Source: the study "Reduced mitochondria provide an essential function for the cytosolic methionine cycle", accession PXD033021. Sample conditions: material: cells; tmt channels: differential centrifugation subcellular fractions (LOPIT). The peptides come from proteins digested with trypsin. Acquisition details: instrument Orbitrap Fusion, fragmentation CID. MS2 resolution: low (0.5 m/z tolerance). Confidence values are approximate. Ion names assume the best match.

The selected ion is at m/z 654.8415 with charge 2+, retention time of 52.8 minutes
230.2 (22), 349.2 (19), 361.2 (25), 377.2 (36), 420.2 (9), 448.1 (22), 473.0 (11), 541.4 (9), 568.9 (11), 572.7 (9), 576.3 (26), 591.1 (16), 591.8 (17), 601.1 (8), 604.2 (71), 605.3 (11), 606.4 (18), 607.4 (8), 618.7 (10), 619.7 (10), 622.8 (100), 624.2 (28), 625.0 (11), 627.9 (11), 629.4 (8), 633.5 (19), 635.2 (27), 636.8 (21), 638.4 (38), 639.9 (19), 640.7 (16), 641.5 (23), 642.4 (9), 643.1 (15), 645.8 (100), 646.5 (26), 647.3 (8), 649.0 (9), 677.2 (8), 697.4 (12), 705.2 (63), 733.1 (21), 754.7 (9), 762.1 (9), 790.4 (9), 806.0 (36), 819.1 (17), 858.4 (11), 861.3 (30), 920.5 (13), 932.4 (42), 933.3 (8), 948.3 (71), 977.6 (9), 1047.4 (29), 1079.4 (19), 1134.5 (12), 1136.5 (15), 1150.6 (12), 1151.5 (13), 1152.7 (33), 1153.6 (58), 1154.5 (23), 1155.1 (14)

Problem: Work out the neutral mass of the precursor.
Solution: 1307.668 Da, from (m/z − 1.00728) × 2.

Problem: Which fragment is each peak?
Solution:
m/z 361.2: y3
m/z 604.2: y6
m/z 733.1: y7
m/z 861.3: y8
m/z 932.4: y9
m/z 377.2: b1
m/z 448.1: b2
m/z 576.3: b3
m/z 705.2: b4
m/z 948.3: b7
m/z 1047.4: b8
m/z 1134.5: b9
m/z 349.2: a1
m/z 420.2: a2
m/z 645.8: prec-H2O++
m/z 605.3: y6 M+1
m/z 933.3: y9 M+1

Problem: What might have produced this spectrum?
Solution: (tmt)-FAQEGGEVSR
Confidence in the match: 99%